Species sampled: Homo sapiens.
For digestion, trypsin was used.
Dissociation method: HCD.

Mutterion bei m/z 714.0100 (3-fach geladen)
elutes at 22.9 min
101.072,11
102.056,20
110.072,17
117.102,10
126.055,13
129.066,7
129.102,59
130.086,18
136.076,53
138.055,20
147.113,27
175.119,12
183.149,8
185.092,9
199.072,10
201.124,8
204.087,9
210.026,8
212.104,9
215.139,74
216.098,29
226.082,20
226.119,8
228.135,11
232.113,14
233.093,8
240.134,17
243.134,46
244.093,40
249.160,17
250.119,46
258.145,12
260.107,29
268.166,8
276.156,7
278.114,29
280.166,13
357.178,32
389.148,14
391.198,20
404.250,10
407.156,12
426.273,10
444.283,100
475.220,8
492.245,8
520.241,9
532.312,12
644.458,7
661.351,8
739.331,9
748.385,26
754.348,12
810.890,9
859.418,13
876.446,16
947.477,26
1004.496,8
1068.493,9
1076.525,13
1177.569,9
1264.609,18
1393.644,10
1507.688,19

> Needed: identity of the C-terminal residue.
K (lysine).

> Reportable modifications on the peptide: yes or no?
Modifications to report: none.

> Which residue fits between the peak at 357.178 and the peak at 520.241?
The gap equals 163.063 and corresponds to tyrosine (Y), which has a residue mass of 163.063.

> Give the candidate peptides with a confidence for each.
1. IENYINESTEAQSEQKEK (confidence 0.99)

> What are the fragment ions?
imm Q: 101.072
imm E: 102.056
y1-18: 129.102
y1-17: 130.086
imm Y: 136.076
y1: 147.113
a2: 215.139
b2: 243.134
y2-18: 258.145
y2: 276.156
b3: 357.178
ENY-18 internal: 389.148
NYI internal: 391.198
y3: 404.250
ENY internal: 407.156
a4: 492.245
b4: 520.241
y4: 532.312
y5: 661.351
y6: 748.385
y13(2+): 754.348
y14(2+): 810.890
y7-17: 859.418
y7: 876.446
y8: 947.477
y9: 1076.525
y10: 1177.569
y11: 1264.609
y12: 1393.644
y13: 1507.688

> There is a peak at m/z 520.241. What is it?
It is b4 at m/z 520.241: the first 4 residues (IENY), charge 1+.

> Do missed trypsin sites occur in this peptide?
1 altogether: after K16.

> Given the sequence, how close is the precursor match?
A theoretical m/z of 714.0062 puts the error at +5.3 ppm.

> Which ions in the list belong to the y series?
y1, y2, y3, y4, y5, y6, y7, y8, y9, y10, y11, y12, y13 and y14.